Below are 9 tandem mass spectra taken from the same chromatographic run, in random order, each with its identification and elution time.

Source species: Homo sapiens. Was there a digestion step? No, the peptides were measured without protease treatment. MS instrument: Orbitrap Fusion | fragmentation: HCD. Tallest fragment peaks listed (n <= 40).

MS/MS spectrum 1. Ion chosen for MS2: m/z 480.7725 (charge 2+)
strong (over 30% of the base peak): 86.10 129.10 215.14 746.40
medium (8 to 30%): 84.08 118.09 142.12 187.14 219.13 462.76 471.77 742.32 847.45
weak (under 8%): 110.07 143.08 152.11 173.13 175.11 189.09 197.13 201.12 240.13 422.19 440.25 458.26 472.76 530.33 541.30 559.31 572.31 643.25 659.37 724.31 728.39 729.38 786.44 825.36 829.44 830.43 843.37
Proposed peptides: {"ITSEKLNGV": "99%"}
Assignments: immonium K-NH3 84.08, immonium L/I 86.10, y1 118.09, y2 175.11, a2 187.14, int. TS 189.09, b2-H2O 197.13, b2 215.14, int. SEKL 458.26, precursor-H2O²⁺ 471.77, y5 530.33, b5-H2O 541.30, b5 559.31, y6 659.37, y7-H2O 728.39, y7-NH3 729.38, y7 746.40, b7 786.44, y8-H2O 829.44, y8-NH3 830.43, y8 847.45
Retention time: 33.5 min

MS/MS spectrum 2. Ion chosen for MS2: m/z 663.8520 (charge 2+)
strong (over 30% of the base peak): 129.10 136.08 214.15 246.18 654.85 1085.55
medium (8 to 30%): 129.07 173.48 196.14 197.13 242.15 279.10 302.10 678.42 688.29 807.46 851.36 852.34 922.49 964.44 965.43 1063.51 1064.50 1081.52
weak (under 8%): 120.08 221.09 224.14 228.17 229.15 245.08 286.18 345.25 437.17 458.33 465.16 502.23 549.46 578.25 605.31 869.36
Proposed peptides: {"QIYDEGYLVKV": "99%"}
Assignments: immonium Y 136.08, a2 214.15, int. GY 221.09, b2-H2O 224.14, y2-H2O 228.17, y2-NH3 229.15, b2 242.15, int. DE 245.08, y2 246.18, int. YD 279.10, int. DEG 302.10, y3 345.25, y4 458.33, int. YDEG 465.16, b4-H2O 502.23, b10²⁺ 605.31, precursor-H2O²⁺ 654.85, y6 678.42, b6-H2O 688.29, y7 807.46, b7-H2O 851.36, b7-NH3 852.34, b7 869.36, y8 922.49, b8-H2O 964.44, b8-NH3 965.43, b9-H2O 1063.51, b9-NH3 1064.50, b9 1081.52, y9 1085.55
Retention time: 70.8 min

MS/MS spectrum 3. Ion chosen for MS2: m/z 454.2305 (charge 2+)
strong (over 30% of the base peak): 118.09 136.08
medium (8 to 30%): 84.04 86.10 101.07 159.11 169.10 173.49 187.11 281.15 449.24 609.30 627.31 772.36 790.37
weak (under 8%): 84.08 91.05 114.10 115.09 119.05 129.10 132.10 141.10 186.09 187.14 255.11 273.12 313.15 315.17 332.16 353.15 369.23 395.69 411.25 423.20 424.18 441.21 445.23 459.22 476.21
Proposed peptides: {"SVQGSPAYV": "99%"}
Assignments: immonium Q-NH3 84.04, immonium Q 101.07, y1 118.09, immonium Y 136.08, a2 159.11, b2-H2O 169.10, int. QG 186.09, b2 187.11, int. QGS-H2O 255.11, int. QGS 273.12, y2 281.15, int. GSPA 313.15, b3 315.17, int. PAY 332.16, b5-H2O 441.21, precursor-H2O²⁺ 445.23, y4 449.24, b5 459.22, b7-H2O 609.30, b7 627.31, b8-H2O 772.36, b8 790.37
Retention time: 45.5 min

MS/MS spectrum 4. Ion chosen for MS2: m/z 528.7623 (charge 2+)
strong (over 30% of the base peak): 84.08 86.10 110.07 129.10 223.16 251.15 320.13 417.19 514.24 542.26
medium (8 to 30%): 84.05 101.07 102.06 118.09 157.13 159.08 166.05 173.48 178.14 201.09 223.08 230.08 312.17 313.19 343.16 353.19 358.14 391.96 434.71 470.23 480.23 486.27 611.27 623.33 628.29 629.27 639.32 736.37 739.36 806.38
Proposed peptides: {"HLNDMKEAV": "99%"}
Assignments: immonium E-H2O 84.05, immonium K-NH3 84.08, immonium L/I 86.10, immonium E 102.06, immonium H 110.07, y1 118.09, a2 223.16, b2 251.15, int. LND 343.16, b7²⁺ 434.71, b8²⁺ 470.23, b4 480.23, b5 611.27, b6 739.36, y7 806.38
Retention time: 30.6 min

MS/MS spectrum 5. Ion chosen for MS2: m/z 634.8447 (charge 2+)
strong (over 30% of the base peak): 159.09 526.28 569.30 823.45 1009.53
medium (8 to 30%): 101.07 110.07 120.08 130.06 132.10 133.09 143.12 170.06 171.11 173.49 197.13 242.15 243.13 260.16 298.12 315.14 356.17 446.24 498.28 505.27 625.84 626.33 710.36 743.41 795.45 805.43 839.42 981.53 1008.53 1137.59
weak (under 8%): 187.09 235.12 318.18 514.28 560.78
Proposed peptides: {"GLFAHPSLWQL": "99%"}
Assignments: immonium Q 101.07, immonium H 110.07, immonium F 120.08, y1 132.10, a2 143.12, immonium W 159.09, b2 171.11, int. HP 235.12, y2-H2O 242.15, y2-NH3 243.13, y2 260.16, int. WQ 315.14, b3 318.18, int. FAH 356.17, y3 446.24, a5 498.28, b9²⁺ 505.27, b5 526.28, b10-NH3²⁺ 560.78, b10²⁺ 569.30, precursor-H2O²⁺ 625.84, precursor-NH3²⁺ 626.33, b7 710.36, y6 743.41, a8 795.45, b8-H2O 805.43, b8 823.45, a9 981.53, b9 1009.53, b10 1137.59
Retention time: 96.4 min

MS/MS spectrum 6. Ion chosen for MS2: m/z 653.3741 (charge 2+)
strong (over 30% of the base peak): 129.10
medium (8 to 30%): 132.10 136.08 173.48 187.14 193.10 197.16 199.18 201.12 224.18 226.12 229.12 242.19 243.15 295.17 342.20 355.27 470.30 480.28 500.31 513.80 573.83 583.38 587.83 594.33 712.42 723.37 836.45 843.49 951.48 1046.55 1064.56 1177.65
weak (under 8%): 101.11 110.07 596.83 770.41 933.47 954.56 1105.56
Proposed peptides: {"KLLDIENKGYL": "99%"}
Assignments: a1 101.11, y1 132.10, immonium Y 136.08, int. LD-CO 201.12, b2-H2O 224.18, int. LD 229.12, b2 242.19, int. NK 243.15, y2 295.17, int. LLD 342.20, b3 355.27, b4 470.30, y4 480.28, b5 583.38, b10²⁺ 587.83, y5 594.33, b6 712.42, y6 723.37, y7 836.45, y8-H2O 933.47, y8 951.48, b8 954.56, y9-H2O 1046.55, y9 1064.56, y10 1177.65
Retention time: 63.9 min

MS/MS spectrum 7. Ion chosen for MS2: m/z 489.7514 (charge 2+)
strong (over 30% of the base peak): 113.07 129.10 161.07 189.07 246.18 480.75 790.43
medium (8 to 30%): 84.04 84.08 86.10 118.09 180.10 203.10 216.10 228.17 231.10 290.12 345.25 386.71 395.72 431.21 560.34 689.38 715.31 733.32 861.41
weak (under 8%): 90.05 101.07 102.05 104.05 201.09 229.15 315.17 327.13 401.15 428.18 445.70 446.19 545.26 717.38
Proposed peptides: {"GMTESQVKV": "99%"}
Assignments: immonium E-H2O 84.04, immonium K-NH3 84.08, immonium Q 101.07, immonium E 102.05, immonium M 104.05, y1 118.09, a2 161.07, b2 189.07, int. TE-CO 203.10, int. SQ 216.10, y2-H2O 228.17, y2-NH3 229.15, int. TE 231.10, y2 246.18, b3 290.12, int. SQV 315.17, y3 345.25, y7-H2O²⁺ 386.71, y7²⁺ 395.72, b4-H2O 401.15, b8²⁺ 431.21, int. TESQ 446.19, precursor-H2O²⁺ 480.75, y5 560.34, y6 689.38, b7-H2O 715.31, b7 733.32, y7 790.43, b8 861.41
Retention time: 34.2 min

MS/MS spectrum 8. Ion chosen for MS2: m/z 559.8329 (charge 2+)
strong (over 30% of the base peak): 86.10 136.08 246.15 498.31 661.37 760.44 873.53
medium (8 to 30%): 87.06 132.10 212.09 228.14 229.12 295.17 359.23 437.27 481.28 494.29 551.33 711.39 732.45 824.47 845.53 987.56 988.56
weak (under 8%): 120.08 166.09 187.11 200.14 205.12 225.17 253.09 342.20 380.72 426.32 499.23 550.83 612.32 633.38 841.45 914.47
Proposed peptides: {"RILDYVINL": "99%"}
Assignments: immonium L/I 86.10, immonium N 87.06, y1 132.10, immonium Y 136.08, y2-H2O 228.14, y2-NH3 229.12, y2 246.15, y3-NH3 342.20, y3 359.23, b6²⁺ 380.72, b7²⁺ 437.27, b4-NH3 481.28, b8²⁺ 494.29, b4 498.31, precursor-H2O²⁺ 550.83, precursor-NH3²⁺ 551.33, a5 633.38, b5 661.37, a6 732.45, b6 760.44, a7 845.53, b7 873.53, b8 987.56
Likely interfering peptide: FVHDLVLYL, charge 2, m/z 559.82; its peaks: y2 295.17, b4 499.23, b5 612.32, b6 711.39, b7 824.47
Retention time: 92.8 min

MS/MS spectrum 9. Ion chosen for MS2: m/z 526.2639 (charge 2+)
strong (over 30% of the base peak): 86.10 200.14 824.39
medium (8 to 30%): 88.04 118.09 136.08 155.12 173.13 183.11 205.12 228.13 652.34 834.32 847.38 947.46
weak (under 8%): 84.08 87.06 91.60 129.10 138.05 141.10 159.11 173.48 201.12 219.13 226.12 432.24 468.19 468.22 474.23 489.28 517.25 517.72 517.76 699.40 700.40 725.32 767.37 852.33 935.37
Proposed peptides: {"NIGDYNRTV": "99%"}
Assignments: immonium L/I 86.10, a1 87.06, immonium D 88.04, y1 118.09, immonium Y 136.08, a2 200.14, y2-H2O 201.12, y2 219.13, b2 228.13, y4 489.28, y5 652.34, y6 767.37, y7 824.39
Retention time: 38.1 min